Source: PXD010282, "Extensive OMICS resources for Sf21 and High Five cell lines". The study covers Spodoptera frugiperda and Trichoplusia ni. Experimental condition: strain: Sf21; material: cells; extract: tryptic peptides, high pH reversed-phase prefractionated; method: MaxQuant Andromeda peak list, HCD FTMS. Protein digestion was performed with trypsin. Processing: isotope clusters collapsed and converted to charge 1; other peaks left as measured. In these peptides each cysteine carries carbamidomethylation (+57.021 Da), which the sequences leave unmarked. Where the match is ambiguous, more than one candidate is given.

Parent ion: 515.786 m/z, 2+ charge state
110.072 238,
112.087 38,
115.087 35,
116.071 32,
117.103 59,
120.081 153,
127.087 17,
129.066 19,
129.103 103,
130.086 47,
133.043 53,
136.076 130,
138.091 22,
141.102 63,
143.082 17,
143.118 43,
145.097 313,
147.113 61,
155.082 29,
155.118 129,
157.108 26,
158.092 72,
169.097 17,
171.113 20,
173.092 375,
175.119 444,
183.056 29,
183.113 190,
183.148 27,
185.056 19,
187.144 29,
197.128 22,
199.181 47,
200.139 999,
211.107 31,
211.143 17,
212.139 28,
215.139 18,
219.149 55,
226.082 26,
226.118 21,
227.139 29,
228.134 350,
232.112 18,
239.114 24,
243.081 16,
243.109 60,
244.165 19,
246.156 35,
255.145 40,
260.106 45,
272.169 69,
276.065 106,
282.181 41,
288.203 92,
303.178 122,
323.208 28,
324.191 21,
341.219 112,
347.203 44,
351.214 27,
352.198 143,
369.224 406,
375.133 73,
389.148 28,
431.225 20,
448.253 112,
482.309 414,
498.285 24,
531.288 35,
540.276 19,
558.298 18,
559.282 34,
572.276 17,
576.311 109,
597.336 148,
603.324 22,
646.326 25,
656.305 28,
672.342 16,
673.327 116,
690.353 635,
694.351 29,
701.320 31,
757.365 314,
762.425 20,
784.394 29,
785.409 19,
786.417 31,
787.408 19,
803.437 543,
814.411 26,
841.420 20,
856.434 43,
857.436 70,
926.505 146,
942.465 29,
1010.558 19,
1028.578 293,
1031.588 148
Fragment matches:
y1	175.12
y2	246.16
y3	347.20
y4	448.25
y5	576.31
y6	690.35
y7	803.44
b2	228.13
b3	341.22
b7	785.41
y1-H2O	157.11
y1-NH3	158.09
y4-NH3	431.23
y5-H2O	558.30
y5-NH3	559.28
y6-H2O	672.34
y6-NH3	673.33
y7-NH3	786.42
b2-NH3	211.11
b3-H2O	323.21
b3-NH3	324.19
a2	200.14
immonium R-NH3	112.09
Best hit: NLINQTTAR, very high, 99%
Backbone bonds with an ion: 7 of 8
Observed mass: 1029.557 Da
Order not shown by the fragments: N1-L2